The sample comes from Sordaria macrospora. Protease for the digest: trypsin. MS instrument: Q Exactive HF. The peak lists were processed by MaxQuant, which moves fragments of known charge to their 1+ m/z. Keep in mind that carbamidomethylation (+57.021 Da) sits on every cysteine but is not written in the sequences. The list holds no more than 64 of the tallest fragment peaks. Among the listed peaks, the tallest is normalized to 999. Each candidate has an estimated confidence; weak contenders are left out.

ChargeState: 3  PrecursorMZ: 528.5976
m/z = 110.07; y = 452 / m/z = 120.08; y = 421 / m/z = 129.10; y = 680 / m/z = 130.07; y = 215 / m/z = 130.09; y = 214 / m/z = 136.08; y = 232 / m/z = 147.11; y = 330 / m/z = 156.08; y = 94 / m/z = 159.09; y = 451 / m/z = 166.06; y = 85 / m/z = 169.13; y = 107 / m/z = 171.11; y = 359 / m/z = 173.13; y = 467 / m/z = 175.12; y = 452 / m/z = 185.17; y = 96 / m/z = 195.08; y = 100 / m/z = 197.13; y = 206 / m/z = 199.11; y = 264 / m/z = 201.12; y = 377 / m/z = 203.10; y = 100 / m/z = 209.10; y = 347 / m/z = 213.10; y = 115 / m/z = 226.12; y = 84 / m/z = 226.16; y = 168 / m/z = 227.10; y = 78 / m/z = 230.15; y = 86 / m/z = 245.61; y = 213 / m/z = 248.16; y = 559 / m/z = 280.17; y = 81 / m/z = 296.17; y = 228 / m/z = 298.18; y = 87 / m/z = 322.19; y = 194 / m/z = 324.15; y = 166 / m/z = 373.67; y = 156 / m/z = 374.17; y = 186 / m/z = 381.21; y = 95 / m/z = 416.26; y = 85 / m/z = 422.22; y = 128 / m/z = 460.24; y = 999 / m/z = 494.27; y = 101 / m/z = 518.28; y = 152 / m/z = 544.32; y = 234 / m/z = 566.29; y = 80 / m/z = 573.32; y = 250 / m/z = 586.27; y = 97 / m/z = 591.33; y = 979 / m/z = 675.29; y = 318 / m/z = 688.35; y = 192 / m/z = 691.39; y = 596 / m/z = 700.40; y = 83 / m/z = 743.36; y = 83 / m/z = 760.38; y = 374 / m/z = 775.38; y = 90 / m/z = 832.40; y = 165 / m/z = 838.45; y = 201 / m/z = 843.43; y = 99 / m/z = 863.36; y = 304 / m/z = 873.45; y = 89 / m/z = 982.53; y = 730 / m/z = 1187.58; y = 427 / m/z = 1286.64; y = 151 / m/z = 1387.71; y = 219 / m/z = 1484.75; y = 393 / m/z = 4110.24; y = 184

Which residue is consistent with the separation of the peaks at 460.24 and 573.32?
Difference 113.08, in line with leucine or isoleucine (L/I) (residue mass 113.08).

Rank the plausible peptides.
* NPKPEWGSDIPDTK [probable]

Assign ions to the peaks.
147.11 is y1, 248.16 is y2, 460.24 is y4, 573.32 is y5, 688.35 is y6, 775.38 is y7, 832.40 is y8, 566.29 is b5, 129.10 is y1-18, 130.09 is y1-17, 230.15 is y2-18, 195.08 is b2-17, 322.19 is b3-18, 159.09 is imm W

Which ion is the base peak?
What appears at m/z 460.24 is y4, namely the last 4 residues (PDTK), charge 1+.